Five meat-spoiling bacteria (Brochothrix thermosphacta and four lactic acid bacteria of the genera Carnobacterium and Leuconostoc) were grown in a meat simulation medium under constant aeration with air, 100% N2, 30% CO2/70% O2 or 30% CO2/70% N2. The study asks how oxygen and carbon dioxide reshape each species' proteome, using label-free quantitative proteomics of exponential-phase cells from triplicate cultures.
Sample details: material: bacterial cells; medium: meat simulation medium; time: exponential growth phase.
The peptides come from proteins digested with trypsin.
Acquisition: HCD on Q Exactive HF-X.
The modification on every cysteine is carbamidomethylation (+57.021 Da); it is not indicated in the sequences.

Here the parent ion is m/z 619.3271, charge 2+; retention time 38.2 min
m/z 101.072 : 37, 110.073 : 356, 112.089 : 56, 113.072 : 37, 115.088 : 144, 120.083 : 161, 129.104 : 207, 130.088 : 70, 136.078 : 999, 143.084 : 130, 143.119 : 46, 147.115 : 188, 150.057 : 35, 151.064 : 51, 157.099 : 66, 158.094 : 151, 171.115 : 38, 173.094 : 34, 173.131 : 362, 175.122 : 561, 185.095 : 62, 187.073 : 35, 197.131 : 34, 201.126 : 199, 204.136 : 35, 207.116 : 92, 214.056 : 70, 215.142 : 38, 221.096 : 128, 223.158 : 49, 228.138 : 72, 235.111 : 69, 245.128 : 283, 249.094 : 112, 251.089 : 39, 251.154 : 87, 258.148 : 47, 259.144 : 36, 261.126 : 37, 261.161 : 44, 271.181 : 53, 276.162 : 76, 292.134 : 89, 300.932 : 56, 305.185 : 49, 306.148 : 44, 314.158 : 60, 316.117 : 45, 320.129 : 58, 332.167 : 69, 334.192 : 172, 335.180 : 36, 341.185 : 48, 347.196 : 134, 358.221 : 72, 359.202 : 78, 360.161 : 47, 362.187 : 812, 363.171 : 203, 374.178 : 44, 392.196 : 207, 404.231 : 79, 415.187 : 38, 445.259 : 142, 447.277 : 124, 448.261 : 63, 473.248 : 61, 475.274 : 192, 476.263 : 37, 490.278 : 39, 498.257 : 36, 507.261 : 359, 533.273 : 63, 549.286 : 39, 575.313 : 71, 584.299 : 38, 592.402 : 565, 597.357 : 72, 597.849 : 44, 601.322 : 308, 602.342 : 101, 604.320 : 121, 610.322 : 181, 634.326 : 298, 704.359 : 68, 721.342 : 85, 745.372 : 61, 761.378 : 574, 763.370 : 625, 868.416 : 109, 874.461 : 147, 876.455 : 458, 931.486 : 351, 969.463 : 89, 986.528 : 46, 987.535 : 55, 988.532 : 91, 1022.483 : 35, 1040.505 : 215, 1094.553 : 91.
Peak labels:
immonium Q: 101.072
immonium H: 110.073
immonium R-NH3: 112.089
y1-NH3+: 158.094
y1+: 175.122
a2+: 197.131
b2-H2O+: 207.116
y2-NH3+: 259.144
a3+: 334.192
b3+: 362.187
y3+: 404.231
a4+: 447.277
b4+: 475.274
y8-H2O++: 498.257
y8++: 507.261
y4+: 533.273
b5+: 604.320
parent-H2O++: 610.322
y5+: 634.326
y6+: 763.370
y7+: 876.455
Sequences that fit:
- (-17.03)-QIHLETEQTR: highly likely
PTMs: cyclisation to pyroglutamate on the N-terminus
Protein: Transcription termination factor Rho (rho, A0A2R7ZVK2)
Organism: Carnobacterium divergens
Precursor neutral mass: 1236.640 Da
Residues the ladder does not order: Q1-I2, Q8-T9
Another precursor seems to contribute: AAYGIGEEVAEK (2+, m/z 618.82): b2+ 143.084, y1+ 147.115, b3+ 306.148, y3+ 347.196, b4+ 363.171, y5+ 575.313, y6+ 704.359, y7+ 761.378, y8+ 874.461, y9+ 931.486, y10+ 1094.553